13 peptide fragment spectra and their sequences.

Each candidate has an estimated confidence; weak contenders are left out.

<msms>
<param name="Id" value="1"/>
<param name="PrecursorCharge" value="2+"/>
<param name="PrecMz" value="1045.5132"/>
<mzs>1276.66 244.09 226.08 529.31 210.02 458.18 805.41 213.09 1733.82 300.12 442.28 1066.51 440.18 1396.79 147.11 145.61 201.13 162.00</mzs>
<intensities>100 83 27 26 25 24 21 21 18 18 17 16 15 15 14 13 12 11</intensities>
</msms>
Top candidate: ENLPDSASPLNFFESPLGR
ID confidence: 90%
PTMs: none | Share of listed intensity explained: 78%
Ions assigned: int(PD) (213.09), b2-H2O+ (226.08), b2+ (244.09), int(PDS) (300.12), y4+ (442.28), int(PDSAS) (458.18), y5+ (529.31), y7+ (805.41), y9+ (1066.51), y11+ (1276.66), y16+ (1733.82)

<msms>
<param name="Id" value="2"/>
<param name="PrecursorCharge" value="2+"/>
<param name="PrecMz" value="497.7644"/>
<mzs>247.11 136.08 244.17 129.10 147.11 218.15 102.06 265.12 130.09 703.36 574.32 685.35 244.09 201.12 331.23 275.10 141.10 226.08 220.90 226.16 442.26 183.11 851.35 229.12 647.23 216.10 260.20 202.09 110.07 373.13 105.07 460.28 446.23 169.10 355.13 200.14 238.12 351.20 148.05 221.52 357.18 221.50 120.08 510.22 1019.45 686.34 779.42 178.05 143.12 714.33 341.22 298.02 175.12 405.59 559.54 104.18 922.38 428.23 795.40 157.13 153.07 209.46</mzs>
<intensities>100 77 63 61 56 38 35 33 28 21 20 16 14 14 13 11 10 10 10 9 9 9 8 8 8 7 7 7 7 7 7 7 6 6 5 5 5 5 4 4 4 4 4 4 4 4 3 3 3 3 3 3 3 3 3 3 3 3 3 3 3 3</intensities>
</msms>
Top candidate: KYEEGGIAK
ID confidence: 99%
PTMs: none | Share of listed intensity explained: 50%
Ions assigned: Imm-E (102.06), y1-H2O+ (129.10), y1-NH3+ (130.09), Imm-Y (136.08), y1+ (147.11), y2-H2O+ (200.14), y2-NH3+ (201.12), y2+ (218.15), int(EGG-H2O) (226.08), int(EGG) (244.09), y3+ (331.23), int(EGGI) (357.18), int(EEGG) (373.13), y6+ (574.32), y7-H2O+ (685.35), y7-NH3+ (686.34), y7+ (703.36)

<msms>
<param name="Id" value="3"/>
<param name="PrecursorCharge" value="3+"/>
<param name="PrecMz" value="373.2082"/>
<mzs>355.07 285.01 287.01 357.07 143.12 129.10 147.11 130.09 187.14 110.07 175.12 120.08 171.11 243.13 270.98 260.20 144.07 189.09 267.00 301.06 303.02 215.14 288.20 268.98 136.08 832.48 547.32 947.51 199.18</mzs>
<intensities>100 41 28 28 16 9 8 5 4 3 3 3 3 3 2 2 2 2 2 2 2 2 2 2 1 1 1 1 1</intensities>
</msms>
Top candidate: GLDTDKEVIK
ID confidence: 90%
PTMs: none | Share of listed intensity explained: 16%
Ions assigned: y1-H2O+ (129.10), y1-NH3+ (130.09), a2+ (143.12), y1+ (147.11), b2+ (171.11), y2+ (260.20), y7+ (832.48), y8+ (947.51)

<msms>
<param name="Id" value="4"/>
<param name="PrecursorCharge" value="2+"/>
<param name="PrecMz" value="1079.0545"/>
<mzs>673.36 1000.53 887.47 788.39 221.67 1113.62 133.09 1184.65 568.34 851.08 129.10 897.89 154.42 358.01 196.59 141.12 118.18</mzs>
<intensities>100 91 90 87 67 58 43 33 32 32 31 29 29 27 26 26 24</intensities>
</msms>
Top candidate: VGTTGDDVDLALLVDGLQAER
ID confidence: 90%
PTMs: none | Share of listed intensity explained: 60%
Ions assigned: a2+ (129.10), y6+ (673.36), y7+ (788.39), y8+ (887.47), y9+ (1000.53), y10+ (1113.62), y11+ (1184.65)

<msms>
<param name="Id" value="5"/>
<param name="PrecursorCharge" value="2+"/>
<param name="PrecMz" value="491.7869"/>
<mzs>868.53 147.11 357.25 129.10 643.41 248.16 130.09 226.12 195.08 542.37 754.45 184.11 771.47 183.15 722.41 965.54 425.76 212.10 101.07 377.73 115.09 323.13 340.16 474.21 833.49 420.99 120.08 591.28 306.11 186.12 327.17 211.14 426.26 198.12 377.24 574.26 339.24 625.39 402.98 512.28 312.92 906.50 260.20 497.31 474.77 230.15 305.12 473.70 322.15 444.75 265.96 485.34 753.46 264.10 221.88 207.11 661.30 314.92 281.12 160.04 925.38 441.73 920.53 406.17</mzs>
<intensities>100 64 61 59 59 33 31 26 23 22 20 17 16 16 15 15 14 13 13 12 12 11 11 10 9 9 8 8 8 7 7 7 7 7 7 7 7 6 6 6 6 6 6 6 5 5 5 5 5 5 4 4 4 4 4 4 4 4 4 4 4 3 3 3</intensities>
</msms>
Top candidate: NPQTGKPIK
ID confidence: 99%
PTMs: none | Share of listed intensity explained: 73%
Ions assigned: Imm-Q (101.07), y1-H2O+ (129.10), y1-NH3+ (130.09), y1+ (147.11), int(PI-CO) (183.15), a2+ (184.11), int(GK) (186.12), b2-NH3+ (195.08), int(PQ-CO) (198.12), int(PI) (211.14), b2+ (212.10), int(PQ) (226.12), y2+ (260.20), b3-H2O+ (322.15), b3-NH3+ (323.13), int(PQT) (327.17), y3-H2O+ (339.24), b3+ (340.16), y3+ (357.25), y7-H2O++ (377.24), y7-NH3++ (377.73), y8-H2O++ (425.76), y4+ (485.34), int(PQTGK) (512.28), y5+ (542.37), y6+ (643.41), y7-H2O+ (753.46), y7-NH3+ (754.45), y7+ (771.47), y8+ (868.53)

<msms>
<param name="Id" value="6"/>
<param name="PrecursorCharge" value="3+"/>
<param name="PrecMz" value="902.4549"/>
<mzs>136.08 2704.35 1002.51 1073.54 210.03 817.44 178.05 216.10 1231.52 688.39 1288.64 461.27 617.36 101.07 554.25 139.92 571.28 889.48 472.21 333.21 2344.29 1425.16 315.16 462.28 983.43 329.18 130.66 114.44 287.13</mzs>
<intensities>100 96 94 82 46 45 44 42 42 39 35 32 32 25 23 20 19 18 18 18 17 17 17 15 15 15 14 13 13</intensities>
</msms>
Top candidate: ATNGQVVGQSQLYASQANAEAGVQSVK
ID confidence: 90%
PTMs: none | Share of listed intensity explained: 64%
Ions assigned: Imm-Q (101.07), Imm-Y (136.08), int(TN) (216.10), b3+ (287.13), int(VQS) (315.16), int(SQL) (329.18), y3+ (333.21), y4+ (461.27), b5+ (472.21), b6-NH3+ (554.25), b6+ (571.28), y6+ (617.36), y7+ (688.39), y8+ (817.44), y10+ (1002.51), y11+ (1073.54), y13+ (1288.64)

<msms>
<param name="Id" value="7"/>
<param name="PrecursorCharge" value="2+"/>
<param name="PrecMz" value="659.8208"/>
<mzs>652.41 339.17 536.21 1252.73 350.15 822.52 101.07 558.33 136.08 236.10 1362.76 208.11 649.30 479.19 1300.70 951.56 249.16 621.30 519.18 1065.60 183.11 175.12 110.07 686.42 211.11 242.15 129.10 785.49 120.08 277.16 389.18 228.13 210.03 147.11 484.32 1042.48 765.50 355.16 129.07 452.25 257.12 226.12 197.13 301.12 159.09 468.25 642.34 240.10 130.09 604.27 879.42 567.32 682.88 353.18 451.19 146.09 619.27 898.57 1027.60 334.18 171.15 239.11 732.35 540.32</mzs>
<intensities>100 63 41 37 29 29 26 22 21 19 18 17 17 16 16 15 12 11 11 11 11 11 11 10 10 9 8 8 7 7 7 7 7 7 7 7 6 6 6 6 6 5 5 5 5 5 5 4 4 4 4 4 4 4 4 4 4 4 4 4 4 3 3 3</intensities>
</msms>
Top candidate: IYYFLNGGDEK
ID confidence: 90%
PTMs: none | Share of listed intensity explained: 11%
Ions assigned: Imm-F (120.08), y1-H2O+ (129.10), y1-NH3+ (130.09), Imm-Y (136.08), y1+ (147.11), a2+ (249.16), b2+ (277.16), y6+ (619.27), y7+ (732.35), y8+ (879.42), y9+ (1042.48)

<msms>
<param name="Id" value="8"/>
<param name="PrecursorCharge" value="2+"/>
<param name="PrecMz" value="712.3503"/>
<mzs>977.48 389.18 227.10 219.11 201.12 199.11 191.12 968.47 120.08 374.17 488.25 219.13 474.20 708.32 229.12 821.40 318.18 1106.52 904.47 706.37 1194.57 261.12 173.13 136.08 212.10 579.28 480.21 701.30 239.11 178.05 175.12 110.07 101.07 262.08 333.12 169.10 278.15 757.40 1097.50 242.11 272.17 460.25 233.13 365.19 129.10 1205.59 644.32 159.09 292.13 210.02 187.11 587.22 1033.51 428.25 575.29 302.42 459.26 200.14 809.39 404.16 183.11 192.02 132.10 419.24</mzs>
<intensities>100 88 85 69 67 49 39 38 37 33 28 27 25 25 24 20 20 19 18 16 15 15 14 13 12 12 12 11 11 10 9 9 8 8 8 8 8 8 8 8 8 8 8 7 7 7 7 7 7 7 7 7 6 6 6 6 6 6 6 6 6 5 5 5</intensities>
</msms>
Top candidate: AFVEPAFNEFPR
ID confidence: 90%
PTMs: none | Share of listed intensity explained: 30%
Ions assigned: Imm-F (120.08), y1+ (175.12), a2+ (191.12), b2+ (219.11), y2+ (272.17), b3+ (318.18), int(EFP) (374.17), y3+ (419.24), y5-H2O+ (644.32), y6+ (809.39), y8+ (977.48), y9+ (1106.52), y10+ (1205.59)

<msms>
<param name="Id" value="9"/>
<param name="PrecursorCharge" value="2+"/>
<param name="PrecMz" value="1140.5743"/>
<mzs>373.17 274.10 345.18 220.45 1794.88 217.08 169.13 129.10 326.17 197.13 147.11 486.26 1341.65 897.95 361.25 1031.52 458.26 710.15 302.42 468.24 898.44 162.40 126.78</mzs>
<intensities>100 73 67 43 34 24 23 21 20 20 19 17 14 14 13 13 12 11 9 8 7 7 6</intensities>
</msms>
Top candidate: SEGVIPVEQFYNEQGELTIK
ID confidence: 90%
PTMs: none | Share of listed intensity explained: 86%
Ions assigned: y1-H2O+ (129.10), y1+ (147.11), int(PV-CO) (169.13), int(PV) (197.13), b2+ (217.08), b3+ (274.10), int(PVE) (326.17), a4+ (345.18), y3+ (361.25), b4+ (373.17), a5+ (458.26), b5-H2O+ (468.24), b5+ (486.26), y15++ (897.95), y9+ (1031.52), y11+ (1341.65), y15+ (1794.88)

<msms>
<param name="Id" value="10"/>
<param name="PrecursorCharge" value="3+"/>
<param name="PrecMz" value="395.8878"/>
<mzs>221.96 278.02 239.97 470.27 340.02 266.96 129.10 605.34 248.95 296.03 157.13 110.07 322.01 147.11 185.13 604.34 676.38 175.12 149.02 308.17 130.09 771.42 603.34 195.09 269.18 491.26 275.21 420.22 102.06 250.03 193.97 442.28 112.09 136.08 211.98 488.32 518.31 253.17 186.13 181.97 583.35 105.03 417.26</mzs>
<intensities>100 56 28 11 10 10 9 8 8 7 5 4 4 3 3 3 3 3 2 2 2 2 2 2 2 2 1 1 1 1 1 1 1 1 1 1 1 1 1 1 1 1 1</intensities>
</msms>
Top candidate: HGLPAAAIHGNK
ID confidence: 90%
PTMs: none | Share of listed intensity explained: 7%
Ions assigned: Imm-H (110.07), y1-H2O+ (129.10), y1-NH3+ (130.09), y1+ (147.11), b2+ (195.09), b3+ (308.17)

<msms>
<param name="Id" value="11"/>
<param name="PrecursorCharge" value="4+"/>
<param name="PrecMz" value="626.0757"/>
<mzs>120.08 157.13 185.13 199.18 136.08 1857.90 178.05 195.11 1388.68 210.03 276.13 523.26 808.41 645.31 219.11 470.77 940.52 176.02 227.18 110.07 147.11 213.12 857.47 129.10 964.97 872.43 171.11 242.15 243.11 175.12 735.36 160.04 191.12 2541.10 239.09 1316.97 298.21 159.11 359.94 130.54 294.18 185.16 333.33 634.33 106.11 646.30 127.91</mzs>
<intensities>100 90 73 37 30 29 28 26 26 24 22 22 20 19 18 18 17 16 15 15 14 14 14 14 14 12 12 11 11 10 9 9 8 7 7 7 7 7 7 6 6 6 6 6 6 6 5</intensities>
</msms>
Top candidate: ALIGAFANQNLVNFHRPDGAGYR
ID confidence: 99%
PTMs: none | Share of listed intensity explained: 69%
Ions assigned: Imm-H (110.07), Imm-F (120.08), Imm-Y (136.08), a2+ (157.13), int(IG) (171.11), y1+ (175.12), b2+ (185.13), int(AF-CO) (191.12), int(LI-CO) (199.18), int(AF) (219.11), int(LI) (227.18), int(IGA) (242.15), int(NQ) (243.11), int(GAF) (276.13), b3+ (298.21), y5+ (523.26), y11++ (645.31), y7+ (735.36), y14++ (808.41), y15++ (872.43), y17++ (964.97), y12+ (1388.68), y16+ (1857.90)

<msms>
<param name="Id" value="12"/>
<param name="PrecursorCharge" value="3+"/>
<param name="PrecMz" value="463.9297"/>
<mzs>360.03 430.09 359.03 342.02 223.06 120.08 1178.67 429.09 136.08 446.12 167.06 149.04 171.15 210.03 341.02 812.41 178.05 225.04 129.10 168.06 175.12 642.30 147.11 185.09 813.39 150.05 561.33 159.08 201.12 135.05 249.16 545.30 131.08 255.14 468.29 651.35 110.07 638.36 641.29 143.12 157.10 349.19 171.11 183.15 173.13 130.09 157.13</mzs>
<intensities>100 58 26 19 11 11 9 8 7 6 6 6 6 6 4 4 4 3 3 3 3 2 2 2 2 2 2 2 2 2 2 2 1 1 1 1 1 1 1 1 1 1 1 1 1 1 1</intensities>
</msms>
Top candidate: GGPGWVRPTPIPR
ID confidence: 90%
PTMs: none | Share of listed intensity explained: 5%
Ions assigned: y1+ (175.12), y2-NH3+ (255.14), y8++ (468.29), y9++ (561.33), y11++ (638.36), y10+ (1178.67)

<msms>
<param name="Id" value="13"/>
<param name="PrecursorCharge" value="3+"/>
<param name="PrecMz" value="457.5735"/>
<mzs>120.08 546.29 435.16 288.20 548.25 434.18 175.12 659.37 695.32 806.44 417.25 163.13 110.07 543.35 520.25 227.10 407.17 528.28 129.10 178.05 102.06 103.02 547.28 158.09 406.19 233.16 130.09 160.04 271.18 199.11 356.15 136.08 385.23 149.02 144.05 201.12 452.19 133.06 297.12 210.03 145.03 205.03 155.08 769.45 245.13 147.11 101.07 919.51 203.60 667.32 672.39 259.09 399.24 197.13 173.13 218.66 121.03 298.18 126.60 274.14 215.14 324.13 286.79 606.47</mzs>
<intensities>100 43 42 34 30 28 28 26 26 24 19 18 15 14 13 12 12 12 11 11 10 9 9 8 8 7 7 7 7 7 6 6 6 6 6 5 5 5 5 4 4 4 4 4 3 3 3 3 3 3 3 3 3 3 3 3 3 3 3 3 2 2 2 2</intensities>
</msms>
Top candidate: QADHIFIEELR
ID confidence: 99%
PTMs: none | Share of listed intensity explained: 65%
Ions assigned: a1+ (101.07), Imm-E (102.06), Imm-H (110.07), Imm-F (120.08), y1-NH3+ (158.09), y1+ (175.12), int(EE) (259.09), y2-NH3+ (271.18), b5-H2O++ (274.14), y2+ (288.20), b3-H2O+ (297.12), y3-H2O+ (399.24), y3+ (417.25), b4-H2O+ (434.18), b4-NH3+ (435.16), b4+ (452.19), y4-H2O+ (528.28), y4+ (546.29), b5-NH3+ (548.25), y5+ (659.37), b6-NH3+ (695.32), y6+ (806.44)

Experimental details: Peptides were produced with trypsin as the protease. Note that the instrument was Orbitrap Fusion. Note that fragments of known charge are reported as if singly charged.